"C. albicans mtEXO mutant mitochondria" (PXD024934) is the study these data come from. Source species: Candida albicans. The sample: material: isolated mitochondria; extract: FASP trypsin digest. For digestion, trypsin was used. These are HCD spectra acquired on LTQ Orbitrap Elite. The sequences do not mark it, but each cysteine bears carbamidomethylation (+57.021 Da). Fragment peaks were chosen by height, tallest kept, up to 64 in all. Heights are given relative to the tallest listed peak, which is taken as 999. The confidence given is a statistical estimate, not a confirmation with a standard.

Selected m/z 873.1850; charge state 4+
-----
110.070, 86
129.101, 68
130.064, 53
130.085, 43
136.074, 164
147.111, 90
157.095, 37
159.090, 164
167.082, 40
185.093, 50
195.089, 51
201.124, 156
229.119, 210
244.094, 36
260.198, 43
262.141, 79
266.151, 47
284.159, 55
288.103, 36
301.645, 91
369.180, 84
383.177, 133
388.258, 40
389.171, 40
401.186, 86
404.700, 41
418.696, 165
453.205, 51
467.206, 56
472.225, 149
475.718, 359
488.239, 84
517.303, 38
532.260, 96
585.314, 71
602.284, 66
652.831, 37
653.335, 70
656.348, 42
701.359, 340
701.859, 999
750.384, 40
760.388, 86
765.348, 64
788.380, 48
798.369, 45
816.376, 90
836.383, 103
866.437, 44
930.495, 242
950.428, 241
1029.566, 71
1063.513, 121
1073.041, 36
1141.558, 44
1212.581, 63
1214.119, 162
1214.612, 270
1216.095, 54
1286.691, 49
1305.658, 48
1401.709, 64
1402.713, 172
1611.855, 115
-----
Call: GHGHVNYANIPSVMYTHPEVAWVGLNEEQLK - 99%
Precursor error: +5.0 ppm | Bond coverage: 17 of 30 | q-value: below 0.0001 | Protein match: Dihydrolipoyl dehydrogenase (LPD1, Q59RQ6) | Species: Candida albicans | Neutral mass: 3488.711 Da | Stretches of unproven order: G1-H2, G3-H4, P11-H17, P18-V20, A21-W22, G24-L25, N26-E27
Labelled peaks: 110.070 is immonium H, 130.085 is y1-NH3, 136.074 is immonium Y, 147.111 is y1, 159.090 is immonium W, 167.082 is internal-PS-H2O, 185.093 is internal-PS, 195.089 is b2, 201.124 is internal-EV-CO, 229.119 is internal-EV, 244.094 is internal-NE, 260.198 is y2, 301.645 is b6²⁺, 383.177 is b7²⁺, 388.258 is y3, 389.171 is b4, 418.696 is b8²⁺, 467.206 is b9-NH3²⁺, 475.718 is b9²⁺, 488.239 is b5, 517.303 is y4, 532.260 is b10²⁺, 602.284 is b6, 760.388 is y6, 765.348 is b7, 836.383 is b8, 866.437 is y15-NH3²⁺, 930.495 is y8, 950.428 is b9, 1029.566 is y9, 1063.513 is b10, 1214.119 is y21²⁺, 1214.612 is y21²⁺ isotope, 1286.691 is y11, 1611.855 is y14